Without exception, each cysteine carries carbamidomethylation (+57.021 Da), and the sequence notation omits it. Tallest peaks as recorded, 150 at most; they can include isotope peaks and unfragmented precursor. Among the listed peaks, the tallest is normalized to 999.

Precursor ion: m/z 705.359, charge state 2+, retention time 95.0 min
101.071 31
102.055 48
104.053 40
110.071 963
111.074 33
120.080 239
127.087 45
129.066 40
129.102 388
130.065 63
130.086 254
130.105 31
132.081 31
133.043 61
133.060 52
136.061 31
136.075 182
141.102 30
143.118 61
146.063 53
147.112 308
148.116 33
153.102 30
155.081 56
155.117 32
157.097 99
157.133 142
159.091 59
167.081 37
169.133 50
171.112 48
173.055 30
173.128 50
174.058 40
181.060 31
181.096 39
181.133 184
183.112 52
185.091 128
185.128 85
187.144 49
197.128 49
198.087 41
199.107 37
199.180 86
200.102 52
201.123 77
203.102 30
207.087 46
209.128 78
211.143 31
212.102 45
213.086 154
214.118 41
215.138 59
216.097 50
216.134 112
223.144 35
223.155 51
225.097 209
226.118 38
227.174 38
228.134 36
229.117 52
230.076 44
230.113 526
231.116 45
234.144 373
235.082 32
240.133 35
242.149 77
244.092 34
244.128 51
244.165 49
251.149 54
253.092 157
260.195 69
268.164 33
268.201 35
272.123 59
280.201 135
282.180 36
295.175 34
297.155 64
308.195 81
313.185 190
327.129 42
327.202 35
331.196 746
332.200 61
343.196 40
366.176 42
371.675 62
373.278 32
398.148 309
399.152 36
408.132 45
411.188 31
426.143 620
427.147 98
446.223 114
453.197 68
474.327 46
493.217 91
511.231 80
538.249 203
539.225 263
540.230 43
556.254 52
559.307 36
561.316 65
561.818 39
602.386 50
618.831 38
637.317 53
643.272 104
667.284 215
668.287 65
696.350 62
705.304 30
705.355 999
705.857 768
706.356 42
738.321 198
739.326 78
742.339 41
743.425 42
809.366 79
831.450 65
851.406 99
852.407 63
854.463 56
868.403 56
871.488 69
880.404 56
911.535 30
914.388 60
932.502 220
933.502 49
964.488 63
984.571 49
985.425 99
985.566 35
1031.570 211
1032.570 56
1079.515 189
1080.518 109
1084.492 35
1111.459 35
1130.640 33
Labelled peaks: {"147.112": "y1 +K", "234.144": "y2 +S", "331.196": "y3 +P", "446.223": "y4 +D", "559.307": "y5 +I", "743.425": "y7 +AL", "871.488": "y8 +Q", "984.571": "y9 +L", "561.316": "y10++ +H", "618.831": "y11++ +D", "174.058": "b1 +[Acetyl]-M", "426.143": "b3 +DH", "539.225": "b4 +L", "667.284": "b5 +Q", "738.321": "b6 +A", "851.406": "b7 +L", "964.488": "b8 +I", "1079.515": "b9 +D", "129.102": "y1-H2O", "130.086": "y1-NH3", "216.134": "y2-H2O", "313.185": "y3-H2O", "854.463": "y8-NH3", "408.132": "b3-H2O", "146.063": "a1", "398.148": "a3", "511.231": "a4", "696.350": "prec-H2O++", "705.355": "prec++", "157.097": "internal PS-CO", "157.133": "internal AL-CO", "167.081": "internal PS-H2O", "185.091": "internal PS", "185.128": "internal AL", "199.180": "internal LI-CO", "200.102": "internal QA", "201.123": "internal ID-CO", "213.086": "internal DP", "223.155": "internal HL-CO", "225.097": "internal DH-CO", "227.174": "internal LI", "229.117": "internal ID", "242.149": "internal LQ", "251.149": "internal HL", "253.092": "internal DH", "366.176": "internal DHL", "101.071": "Imm-Q", "104.053": "Imm-M", "110.071": "Imm-H", "111.074": "Imm-H 13C", "130.105": "y1-H2O 13C", "148.116": "y1 13C", "332.200": "y3 13C", "399.152": "a3 13C", "427.147": "b3 13C", "540.230": "b4 13C", "561.818": "y10++ 13C", "668.287": "b5 13C", "705.857": "prec++ 13C", "706.356": "prec++ 13C2", "739.326": "b6 13C", "852.407": "b7 13C", "985.566": "y9 13C", "1080.518": "b9 13C"}
Assignment: [Acetyl]-MDHLQALIDPSK
How sure: near certain
Also possible: n/a
Mods: acetylation on the N-terminus
Formula: C61H100N16O20S
Theoretical neutral mass: 1408.7021 Da
Bonds covered: 11 of 11
Neutral mass: 1408.703 Da
Order taken from the database: none

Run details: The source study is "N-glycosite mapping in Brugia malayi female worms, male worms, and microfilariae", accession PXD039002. Organism(s): Brugia malayi. Sample conditions: material: microfilariae; time: microfilariae; treatment: PNGase F deglycosylation in 18O water; extract: total tryptic peptides (no enrichment). For digestion, trypsin was used. The mass spectrometer used was Q Exactive, with HCD as the fragmentation method.